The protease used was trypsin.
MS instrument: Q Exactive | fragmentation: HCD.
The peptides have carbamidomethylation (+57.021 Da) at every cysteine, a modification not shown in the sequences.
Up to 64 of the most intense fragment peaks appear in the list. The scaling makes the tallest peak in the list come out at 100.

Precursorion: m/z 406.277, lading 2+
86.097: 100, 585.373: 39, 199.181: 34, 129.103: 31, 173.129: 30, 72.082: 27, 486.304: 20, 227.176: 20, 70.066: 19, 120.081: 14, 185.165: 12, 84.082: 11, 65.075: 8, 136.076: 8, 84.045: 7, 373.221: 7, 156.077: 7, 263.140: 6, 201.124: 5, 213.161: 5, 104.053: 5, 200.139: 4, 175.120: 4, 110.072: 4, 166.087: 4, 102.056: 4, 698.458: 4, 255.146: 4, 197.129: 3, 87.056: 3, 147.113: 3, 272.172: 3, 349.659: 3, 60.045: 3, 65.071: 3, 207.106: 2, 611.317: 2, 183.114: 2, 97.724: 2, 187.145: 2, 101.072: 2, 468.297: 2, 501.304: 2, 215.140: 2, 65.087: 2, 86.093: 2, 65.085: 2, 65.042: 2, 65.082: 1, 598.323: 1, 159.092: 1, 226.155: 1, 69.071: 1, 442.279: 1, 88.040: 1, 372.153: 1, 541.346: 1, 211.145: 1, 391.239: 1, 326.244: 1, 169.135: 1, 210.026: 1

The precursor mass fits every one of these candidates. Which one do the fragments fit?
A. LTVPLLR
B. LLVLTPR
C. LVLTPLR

Choose B, LLVLTPR. A count of matched b and y ions gives 3 for A, 8 for B and 5 for C.

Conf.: 99%
Interpreted peaks: 70.066 (P immonium) | 72.082 (V immonium) | 86.097 (L/I immonium) | 175.120 (y1) | 185.165 (LV-CO internal) | 187.145 (LT-CO internal) | 197.129 (LT-H2O internal) | 199.181 (a2) | 213.161 (LV internal) | 215.140 (LT internal) | 227.176 (b2) | 255.146 (y2-NH3) | 272.172 (y2) | 326.244 (b3) | 373.221 (y3) | 468.297 (y4-H2O) | 486.304 (y4) | 585.373 (y5) | 698.458 (y6)